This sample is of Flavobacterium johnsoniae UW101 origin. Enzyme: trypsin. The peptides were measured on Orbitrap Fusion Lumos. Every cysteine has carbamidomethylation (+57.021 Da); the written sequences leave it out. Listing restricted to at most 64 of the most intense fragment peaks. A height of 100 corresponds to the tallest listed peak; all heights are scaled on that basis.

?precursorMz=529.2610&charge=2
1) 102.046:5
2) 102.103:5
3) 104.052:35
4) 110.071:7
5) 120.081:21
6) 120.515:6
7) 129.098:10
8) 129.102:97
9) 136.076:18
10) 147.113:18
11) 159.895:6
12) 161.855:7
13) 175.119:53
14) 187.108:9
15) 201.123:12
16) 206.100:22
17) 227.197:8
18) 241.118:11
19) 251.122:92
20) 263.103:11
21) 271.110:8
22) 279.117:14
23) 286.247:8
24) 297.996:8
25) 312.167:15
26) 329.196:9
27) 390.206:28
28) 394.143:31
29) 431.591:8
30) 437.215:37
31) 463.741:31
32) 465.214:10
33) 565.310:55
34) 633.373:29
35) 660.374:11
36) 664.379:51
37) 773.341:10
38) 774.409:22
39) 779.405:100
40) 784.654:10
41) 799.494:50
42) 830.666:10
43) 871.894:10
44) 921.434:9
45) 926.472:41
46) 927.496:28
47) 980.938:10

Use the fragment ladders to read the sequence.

The precursor sits at m/z 529.2610 with charge 2+, so the neutral mass is 1056.507 Da.

The y-ion series, read from the C-terminus, with a start of 19.018 (water plus a proton):
y1 175.119: +156.101 = R
y3 437.215: +262.096 = tentatively D + F, or M + M, order unknown
y4 565.310: +128.095 = K
y5 664.379: +99.069 = V
y6 779.405: +115.026 = D
y7 926.472: +147.067 = F
Remainder from the last y ion to MH+: 131.04 = M

With a proton (1.007) as the starting point, the b ladder from the N-terminus reads:
b2 279.117: +278.110 = tentatively D + Y, or F + M, order unknown
b3 394.143: +115.026 = D

Result: MFDVK{262.096}R, incomplete where a mass is shown.

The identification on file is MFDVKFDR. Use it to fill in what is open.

Gap 262.096 -> FD (262.095)
The peptide's calculated mass is 1056.506 Da.

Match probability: 99%
Interpreted peaks: immonium M (104.052), immonium F (120.081), y1 (175.119), a2 (251.122), internal FD (263.103), b2 (279.117), y6^2+ (390.206), b3 (394.143), y3 (437.215), y7^2+ (463.741), y4 (565.310), y5 (664.379), y6 (779.405), y7 (926.472)